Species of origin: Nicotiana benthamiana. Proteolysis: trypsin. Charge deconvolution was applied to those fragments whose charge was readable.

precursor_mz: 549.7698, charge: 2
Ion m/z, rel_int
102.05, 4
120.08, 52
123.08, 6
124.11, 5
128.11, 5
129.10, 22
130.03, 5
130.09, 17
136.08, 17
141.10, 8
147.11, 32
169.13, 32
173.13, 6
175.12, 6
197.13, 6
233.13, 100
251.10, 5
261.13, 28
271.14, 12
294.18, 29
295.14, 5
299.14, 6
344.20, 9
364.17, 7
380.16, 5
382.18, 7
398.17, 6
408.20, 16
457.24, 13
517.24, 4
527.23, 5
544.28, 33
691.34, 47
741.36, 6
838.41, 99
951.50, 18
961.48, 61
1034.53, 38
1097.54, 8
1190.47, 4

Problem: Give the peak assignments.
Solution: 120.08: imm(F), 129.10: y1-H2O, 130.09: y1-NH3, 136.08: imm(Y), 147.11: y1, 197.13: b2-CH4SO, 233.13: a2, 251.10: internal SY, 261.13: b2, 294.18: y2, 295.14: internal FF, 344.20: b3-CH4SO, 364.17: internal FFS-H2O, 380.16: internal FSY-H2O, 382.18: internal FFS, 398.17: internal FSY, 408.20: b3, 457.24: y3, 544.28: y4, 691.34: y5, 741.36: b6-CH4SO, 838.41: y6, 951.50: y7

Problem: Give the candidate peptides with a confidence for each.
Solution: M(ox)LFFSYFK
Confidence in the match: 0.99
Close rivals: none

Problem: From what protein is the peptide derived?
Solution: Sm-like protein LSM2 (LOC104245865, A0A1U7Y9S9, Nicotiana sylvestris), residues 1 to 8; it is shared, with other genes numbering 3.

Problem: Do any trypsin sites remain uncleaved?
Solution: Zero missed sites.

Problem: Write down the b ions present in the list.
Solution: b2 and b3.